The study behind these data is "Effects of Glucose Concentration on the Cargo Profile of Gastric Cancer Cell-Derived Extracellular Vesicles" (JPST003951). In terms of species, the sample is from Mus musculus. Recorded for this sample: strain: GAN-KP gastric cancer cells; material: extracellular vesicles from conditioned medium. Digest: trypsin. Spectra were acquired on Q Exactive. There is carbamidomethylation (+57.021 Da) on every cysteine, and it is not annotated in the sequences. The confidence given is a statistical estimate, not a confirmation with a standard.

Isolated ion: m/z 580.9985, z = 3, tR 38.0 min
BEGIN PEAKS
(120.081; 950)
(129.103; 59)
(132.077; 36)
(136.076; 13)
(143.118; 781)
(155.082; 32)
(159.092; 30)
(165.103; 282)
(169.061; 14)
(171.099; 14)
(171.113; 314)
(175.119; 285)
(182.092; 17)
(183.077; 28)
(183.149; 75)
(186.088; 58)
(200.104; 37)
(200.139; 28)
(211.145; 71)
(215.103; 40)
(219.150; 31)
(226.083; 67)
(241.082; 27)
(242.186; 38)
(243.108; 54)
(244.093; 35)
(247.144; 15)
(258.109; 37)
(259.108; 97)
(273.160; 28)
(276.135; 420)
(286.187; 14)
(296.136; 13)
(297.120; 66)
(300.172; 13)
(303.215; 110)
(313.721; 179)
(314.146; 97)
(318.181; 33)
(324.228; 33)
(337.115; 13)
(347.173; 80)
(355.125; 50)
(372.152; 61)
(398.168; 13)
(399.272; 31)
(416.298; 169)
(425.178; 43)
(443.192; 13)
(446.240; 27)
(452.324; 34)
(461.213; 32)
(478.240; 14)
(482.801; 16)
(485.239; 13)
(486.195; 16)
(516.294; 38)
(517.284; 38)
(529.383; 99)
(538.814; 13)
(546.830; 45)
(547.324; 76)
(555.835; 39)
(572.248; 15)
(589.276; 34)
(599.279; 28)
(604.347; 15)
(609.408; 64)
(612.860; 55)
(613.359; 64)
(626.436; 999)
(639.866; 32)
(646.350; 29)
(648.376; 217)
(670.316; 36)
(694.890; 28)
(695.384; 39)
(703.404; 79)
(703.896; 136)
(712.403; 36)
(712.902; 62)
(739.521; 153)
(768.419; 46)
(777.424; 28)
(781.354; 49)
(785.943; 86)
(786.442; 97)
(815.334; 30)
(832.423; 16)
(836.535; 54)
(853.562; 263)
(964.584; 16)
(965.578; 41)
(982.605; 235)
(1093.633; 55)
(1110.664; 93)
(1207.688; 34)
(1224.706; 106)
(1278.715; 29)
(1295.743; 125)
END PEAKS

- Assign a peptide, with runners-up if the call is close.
  AVFQANQENLPILKR
Certainty: high

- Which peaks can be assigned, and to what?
  120.081 imm(F), 143.118 a2, 171.113 b2, 175.119 y1, 183.149 int(LP-CO), 186.088 int(AN), 200.104 int(QA), 200.139 y3-NH3²⁺, 211.145 int(LP), 219.150 int(VF-CO), 226.083 int(EN-H2O), 242.186 int(LK), 243.108 int(NQ), 244.093 int(EN), 247.144 int(VF), 258.109 int(QE), 276.135 int(FQ), 286.187 y2-NH3, 300.172 b3-H2O, 303.215 y2, 313.721 y5²⁺, 314.146 int(QAN), 318.181 b3, 324.228 int(LPI), 347.173 int(FQA), 372.152 int(NQE), 399.272 y3-NH3, 416.298 y3, 443.192 int(ANQE), 446.240 b4, 452.324 int(PILK), 461.213 int(FQAN), 482.801 y8-H2O²⁺, 485.239 int(QENL), 486.195 int(NQEN), 529.383 y4, 546.830 y9-H2O²⁺, 547.324 y9-NH3²⁺, 555.835 y9²⁺, 604.347 y10-NH3²⁺, 609.408 y5-NH3, 612.860 y10²⁺, 613.359 y10²⁺ isotope, 626.436 y5, 639.866 y11-NH3²⁺, 648.376 y11²⁺, 703.404 y12-H2O²⁺, 703.896 y12-NH3²⁺, 712.403 y12²⁺, 712.902 y12²⁺ isotope, 739.521 y6, 777.424 y13-NH3²⁺, 785.943 y13²⁺, 786.442 y13²⁺ isotope, 836.535 y7-NH3, 853.562 y7, 965.578 y8-NH3, 982.605 y8, 1093.633 y9-NH3, 1110.664 y9, 1207.688 y10-NH3, 1224.706 y10, 1278.715 y11-NH3, 1295.743 y11

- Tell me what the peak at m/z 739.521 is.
  The ion at m/z 739.521 is y6, corresponding to the last 6 residues (LPILKR), charge 1+.

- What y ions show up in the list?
  y1, y2, y3, y4, y5, y6, y7, y8, y9, y10, y11, y12 and y13.

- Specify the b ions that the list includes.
  b2, b3 and b4.